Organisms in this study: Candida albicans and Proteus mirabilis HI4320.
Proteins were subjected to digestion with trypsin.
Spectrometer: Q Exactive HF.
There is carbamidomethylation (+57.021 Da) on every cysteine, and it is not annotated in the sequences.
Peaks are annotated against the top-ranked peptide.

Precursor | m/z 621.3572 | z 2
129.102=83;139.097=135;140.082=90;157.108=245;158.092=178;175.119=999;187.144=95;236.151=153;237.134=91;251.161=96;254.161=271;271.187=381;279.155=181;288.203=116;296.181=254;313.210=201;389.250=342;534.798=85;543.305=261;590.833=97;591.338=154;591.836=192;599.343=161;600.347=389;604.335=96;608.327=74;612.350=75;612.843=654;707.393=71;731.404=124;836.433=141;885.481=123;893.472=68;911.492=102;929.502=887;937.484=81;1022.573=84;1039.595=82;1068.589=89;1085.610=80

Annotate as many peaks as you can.
y1 175.119
y9 929.502
p-NH3^2 612.843
y3 389.250
int RP 254.161
y10^2 543.305
b2-NH3 296.181
y1-H2O 157.108
b2 313.210
y1-NH3 158.092
y5-H2O 599.343
b8-NH3 836.433
y7 731.404
y2 288.203
y9-H2O 911.492
y10-NH3 1068.589
y10-NH3^2 534.798
b9-NH3 937.484
y10 1085.610
p-H2O^2 612.350
b6-NH3 608.327
b7-NH3 707.393

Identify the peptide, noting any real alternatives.
RRPTGGVETLR (prob. 99%)

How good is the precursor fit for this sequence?
With a calculated m/z of 621.3573, the error comes to -0.1 ppm.

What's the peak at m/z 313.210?
Ion b2 is the peak at m/z 313.210: the first 2 residues (RR), charge 1+.

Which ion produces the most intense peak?
The peak at m/z 175.119 is the ion y1, which here means the last residue (R), charge 1+.

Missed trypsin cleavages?
missed=1; after R1.